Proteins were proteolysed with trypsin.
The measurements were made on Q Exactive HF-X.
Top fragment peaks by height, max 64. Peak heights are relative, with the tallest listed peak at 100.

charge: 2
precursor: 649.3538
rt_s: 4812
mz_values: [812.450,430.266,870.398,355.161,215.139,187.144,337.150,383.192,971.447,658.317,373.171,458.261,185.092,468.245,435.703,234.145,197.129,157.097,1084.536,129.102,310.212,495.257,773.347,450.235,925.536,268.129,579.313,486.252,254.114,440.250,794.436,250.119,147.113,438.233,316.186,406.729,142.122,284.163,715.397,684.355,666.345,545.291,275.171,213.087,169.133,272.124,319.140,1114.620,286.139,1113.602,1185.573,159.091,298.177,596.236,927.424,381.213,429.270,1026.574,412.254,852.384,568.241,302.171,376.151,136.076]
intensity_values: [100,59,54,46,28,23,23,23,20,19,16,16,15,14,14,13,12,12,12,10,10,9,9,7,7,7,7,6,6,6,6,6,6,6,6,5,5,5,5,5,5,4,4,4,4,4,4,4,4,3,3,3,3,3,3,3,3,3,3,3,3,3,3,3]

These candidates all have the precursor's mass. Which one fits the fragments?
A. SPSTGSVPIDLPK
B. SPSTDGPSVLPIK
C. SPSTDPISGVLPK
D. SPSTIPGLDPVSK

SPSTIPGLDPVSK, choice D. b and y ions that find a matching peak: 7 for A, 7 for B, 7 for C and 13 for D.

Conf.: firm
Labelled peaks:
129.102: y1-18
147.113: y1
157.097: a2
169.133: int PV-28
185.092: b2
197.129: int PV
213.087: int DP
234.145: y2
254.114: b3-18
268.129: int PST-18
272.124: b3
286.139: int PST
302.171: int STI
316.186: y3-17
355.161: b4-18
373.171: b4
383.192: int PGLD
406.729: y8^2
412.254: y4-18
430.266: y4
458.261: a5
468.245: b5-18
486.252: b5
545.291: y5
579.313: int PGLDPV
715.397: y7
794.436: y8-18
812.450: y8
925.536: y9
1026.574: y10
Looks chimeric with: LTITPDYGYGAK/2 at m/z 649.83, with b2 215.139, y3 275.171, b4 429.270, y4 438.233, y5 495.257, y6 658.317, y7 773.347, y8 870.398, y9 971.447, y10 1084.536, y11 1185.573